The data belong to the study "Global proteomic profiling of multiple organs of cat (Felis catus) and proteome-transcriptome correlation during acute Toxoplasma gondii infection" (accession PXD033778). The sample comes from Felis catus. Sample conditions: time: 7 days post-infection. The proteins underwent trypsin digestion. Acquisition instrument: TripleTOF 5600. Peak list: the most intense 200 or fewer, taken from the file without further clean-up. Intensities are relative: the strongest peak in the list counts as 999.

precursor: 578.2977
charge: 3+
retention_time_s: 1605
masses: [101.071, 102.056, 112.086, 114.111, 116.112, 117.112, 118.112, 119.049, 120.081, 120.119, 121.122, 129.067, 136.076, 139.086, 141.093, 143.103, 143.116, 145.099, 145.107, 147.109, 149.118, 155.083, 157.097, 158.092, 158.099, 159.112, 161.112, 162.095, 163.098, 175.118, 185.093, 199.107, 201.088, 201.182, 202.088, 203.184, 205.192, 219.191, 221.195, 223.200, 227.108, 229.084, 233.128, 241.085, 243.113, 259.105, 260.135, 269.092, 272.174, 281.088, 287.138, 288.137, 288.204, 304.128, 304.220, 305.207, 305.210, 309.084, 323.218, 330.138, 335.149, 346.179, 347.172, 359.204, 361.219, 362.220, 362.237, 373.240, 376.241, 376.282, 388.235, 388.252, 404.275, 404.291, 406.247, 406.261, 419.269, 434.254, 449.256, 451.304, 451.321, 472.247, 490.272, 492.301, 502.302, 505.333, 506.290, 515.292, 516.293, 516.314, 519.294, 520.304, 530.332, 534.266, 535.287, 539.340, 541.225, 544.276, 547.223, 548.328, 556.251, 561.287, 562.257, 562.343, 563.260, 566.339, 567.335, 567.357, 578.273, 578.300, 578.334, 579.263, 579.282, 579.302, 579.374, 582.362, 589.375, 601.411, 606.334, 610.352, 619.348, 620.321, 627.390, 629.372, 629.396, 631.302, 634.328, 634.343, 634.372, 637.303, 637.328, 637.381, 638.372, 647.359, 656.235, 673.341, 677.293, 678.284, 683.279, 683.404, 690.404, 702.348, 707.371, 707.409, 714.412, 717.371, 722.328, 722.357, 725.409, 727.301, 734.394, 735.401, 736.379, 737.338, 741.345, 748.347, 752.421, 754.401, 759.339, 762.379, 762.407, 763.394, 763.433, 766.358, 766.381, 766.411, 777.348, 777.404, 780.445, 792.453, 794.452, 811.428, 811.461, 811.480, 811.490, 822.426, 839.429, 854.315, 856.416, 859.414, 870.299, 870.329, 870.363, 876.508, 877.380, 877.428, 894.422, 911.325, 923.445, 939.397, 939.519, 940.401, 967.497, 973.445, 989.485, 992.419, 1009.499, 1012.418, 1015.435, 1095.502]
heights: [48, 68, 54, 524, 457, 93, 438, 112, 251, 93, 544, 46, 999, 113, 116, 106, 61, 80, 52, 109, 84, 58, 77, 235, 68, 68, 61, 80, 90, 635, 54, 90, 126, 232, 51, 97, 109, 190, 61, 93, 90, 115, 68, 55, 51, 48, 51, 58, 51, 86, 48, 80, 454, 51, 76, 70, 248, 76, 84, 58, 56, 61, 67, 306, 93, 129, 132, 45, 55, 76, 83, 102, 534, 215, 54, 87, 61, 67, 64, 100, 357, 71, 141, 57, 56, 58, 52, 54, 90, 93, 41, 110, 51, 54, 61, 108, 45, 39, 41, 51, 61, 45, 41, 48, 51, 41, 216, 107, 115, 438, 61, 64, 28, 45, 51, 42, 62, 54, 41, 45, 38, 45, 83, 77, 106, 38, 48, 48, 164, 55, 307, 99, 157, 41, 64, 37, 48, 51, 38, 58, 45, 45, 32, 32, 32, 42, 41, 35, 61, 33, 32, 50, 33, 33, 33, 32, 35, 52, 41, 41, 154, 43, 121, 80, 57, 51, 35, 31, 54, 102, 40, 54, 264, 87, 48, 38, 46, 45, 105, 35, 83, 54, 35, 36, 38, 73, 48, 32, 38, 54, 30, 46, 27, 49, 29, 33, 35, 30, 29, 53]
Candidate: [iTRAQ8plex]-VYASNQEFESVR (confidence 0.99)
PTMs: an iTRAQ 8-plex tag on the N-terminus | Molecular formula: C69[13C]7H117N20[15N]O25 | Calculated monoisotopic mass: 1731.8735 Da | Precursor error: -1.3 ppm | Cleavages seen: 10 of 11 | Protein match: Ubiquitin carboxyl-terminal hydrolase 47 (USP47, A0ABI7XNR2)
Annotation: 101.071 [imm. Q] | 102.056 [imm. E] | 112.086 [imm. R-NH3] | 114.111 [reporter ion] | 116.112 [reporter ion] | 117.112 [reporter ion] | 118.112 [reporter ion] | 120.119 [reporter ion] | 121.122 [reporter ion] | 136.076 [imm. Y] | 158.092 [y(1)-NH3] | 175.118 [y(1)] | 305.210 [whole tag] | 330.138 [internal-SNQ] | 361.219 [y(3)] | 376.282 [a(1)] | 404.275 [b(1)] | 472.247 [y(4)-H2O] | 490.272 [y(4)] | 539.340 [a(2)] | 567.335 [b(2)] | 578.300 [parent+++] | 637.328 [y(5)] | 638.372 [b(3)] | 707.409 [b(4)-H2O] | 725.409 [b(4)] | 748.347 [y(6)-H2O] | 766.381 [y(6)] | 822.426 [b(5)-NH3] | 894.422 [y(7)] | 939.519 [a(6)] | 967.497 [b(6)] | 1095.502 [y(9)]